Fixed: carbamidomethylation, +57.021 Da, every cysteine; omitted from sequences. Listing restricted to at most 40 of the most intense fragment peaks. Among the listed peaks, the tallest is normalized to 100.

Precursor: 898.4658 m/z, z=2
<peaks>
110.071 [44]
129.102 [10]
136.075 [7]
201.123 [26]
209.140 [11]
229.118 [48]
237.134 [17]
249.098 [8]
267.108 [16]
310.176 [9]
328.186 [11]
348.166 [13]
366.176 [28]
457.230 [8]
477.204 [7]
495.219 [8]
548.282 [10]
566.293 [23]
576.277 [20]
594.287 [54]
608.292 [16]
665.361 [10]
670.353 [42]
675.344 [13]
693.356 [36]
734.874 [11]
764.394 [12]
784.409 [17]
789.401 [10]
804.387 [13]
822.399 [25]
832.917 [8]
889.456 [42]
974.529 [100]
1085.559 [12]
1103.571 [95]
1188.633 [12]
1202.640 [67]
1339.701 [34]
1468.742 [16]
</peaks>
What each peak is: 608.292 is y5, 764.394 is y6 +R, 974.529 is y8 +PL, 1103.571 is y9 +E, 1202.640 is y10 +V, 1339.701 is y11 +H, 670.353 is y11^2+, 1468.742 is y12 +E, 734.874 is y12^2+, 784.409 is y13^2+ +V, 229.118 is b2 +EV, 328.186 is b3 +V, 457.230 is b4 +E, 594.287 is b5 +H, 693.356 is b6 +V, 822.399 is b7 +E, 1188.633 is b10 +PLR, 789.401 is b13^2+ +PYE, 832.917 is b14^2+ +S, 1085.559 is y9-H2O, 310.176 is b3-H2O, 576.277 is b5-H2O, 675.344 is b6-H2O, 804.387 is b7-H2O, 201.123 is a2, 566.293 is a5, 665.361 is a6, 889.456 is parent-H2O^2+, 209.140 is HV-CO internal, 237.134 is HV internal, 249.098 is EH-H2O internal, 267.108 is EH internal, 348.166 is VEH-H2O internal, 366.176 is VEH internal, 495.219 is EHVE internal, 110.071 is H immonium, 136.075 is Y immonium
Call: EVVEHVEPLRPYESL
Conf.: firm
Close rivals: none in contention
Modifications: none
Theoretical neutral mass: 1794.9152 Da
Error: +1.0 ppm
Protein match: EF-hand domain-containing family member C2 (EFHC2, Q5JST6)
Observed mass: 1794.917 Da
Residues the ladder does not order: E1-V2, P8-L9, P11-E13

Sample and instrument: Taxon: Homo sapiens. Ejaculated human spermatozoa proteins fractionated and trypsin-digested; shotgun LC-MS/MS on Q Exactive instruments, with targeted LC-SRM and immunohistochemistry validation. Conditions of this sample: material: ejaculated spermatozoa. The technique used to fragment the peptides was HCD.